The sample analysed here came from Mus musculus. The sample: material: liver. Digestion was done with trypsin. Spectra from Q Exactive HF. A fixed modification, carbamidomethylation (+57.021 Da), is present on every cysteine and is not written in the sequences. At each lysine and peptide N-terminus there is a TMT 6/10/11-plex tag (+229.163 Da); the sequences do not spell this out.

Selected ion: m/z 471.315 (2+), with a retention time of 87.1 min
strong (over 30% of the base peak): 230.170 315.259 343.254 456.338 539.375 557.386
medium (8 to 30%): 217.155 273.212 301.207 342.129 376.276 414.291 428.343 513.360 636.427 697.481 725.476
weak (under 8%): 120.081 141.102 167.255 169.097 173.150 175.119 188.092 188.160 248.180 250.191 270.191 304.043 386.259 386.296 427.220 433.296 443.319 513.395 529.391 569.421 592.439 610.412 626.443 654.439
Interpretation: LITPAVV 95%
Modified residues: only the fixed ones
Elemental formula: C42[13C]4H81N8[15N]O11
Monoisotopic mass: 940.6160 Da
Bond coverage: 5 of 6
Species: Mus musculus
Observed mass: 940.615 Da
Specificity: one end was not made by the enzyme
Order not fixed by the main ion series: none
Peaks accounted for: y2 (217.155); b1 (343.254); b2 (456.338); b3 (557.386); b4 (654.439); b5 (725.476); b3-H2O (539.375); b4-H2O (636.427); a1 (315.259); a2 (428.343); a3 (529.391); a4 (626.443); a5 (697.481); int. PA-CO (141.102); int. PA (169.097); cleaved tag (230.170)